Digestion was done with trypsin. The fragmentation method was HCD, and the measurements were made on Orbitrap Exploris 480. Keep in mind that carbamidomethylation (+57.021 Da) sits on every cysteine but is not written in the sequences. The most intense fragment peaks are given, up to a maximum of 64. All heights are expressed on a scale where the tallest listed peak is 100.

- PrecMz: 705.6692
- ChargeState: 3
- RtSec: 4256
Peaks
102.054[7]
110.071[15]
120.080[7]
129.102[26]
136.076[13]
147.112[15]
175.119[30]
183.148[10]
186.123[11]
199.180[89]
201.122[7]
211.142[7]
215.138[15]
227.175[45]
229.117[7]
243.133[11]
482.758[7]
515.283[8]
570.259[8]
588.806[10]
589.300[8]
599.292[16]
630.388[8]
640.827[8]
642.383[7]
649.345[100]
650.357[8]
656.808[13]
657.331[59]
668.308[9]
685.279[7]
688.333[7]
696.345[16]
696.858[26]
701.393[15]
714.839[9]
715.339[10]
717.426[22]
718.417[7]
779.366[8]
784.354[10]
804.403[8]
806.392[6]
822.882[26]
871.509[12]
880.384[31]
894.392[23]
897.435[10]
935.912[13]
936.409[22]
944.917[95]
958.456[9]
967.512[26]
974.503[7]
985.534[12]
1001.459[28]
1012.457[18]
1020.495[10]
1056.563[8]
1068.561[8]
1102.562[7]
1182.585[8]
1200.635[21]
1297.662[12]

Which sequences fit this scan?
ILEDSEDHPDVEELYRR, probability 99%

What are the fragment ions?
{"y1+": 175.119, "y7++": 482.758, "y9++": 588.806, "y10++": 657.331, "y11++": 714.839, "y12++": 779.366, "y13++": 822.882, "y15++": 944.917, "y16++": 1001.459, "b2+": 227.175, "y15-H2O++": 935.912, "y15-NH3++": 936.409, "a2+": 199.180, "internal LE-CO": 215.138, "internal LE": 243.133, "E immonium": 102.054, "H immonium": 110.071, "Y immonium": 136.076, "y11++ 13C": 715.339}
Further peaks fit a co-eluting peptide: LDGGTSYSGAIITR, 2+, precursor 705.87. Ions: b2+ 229.117, y6+ 630.388, y7+ 717.426, y9+ 967.512, y10+ 1068.561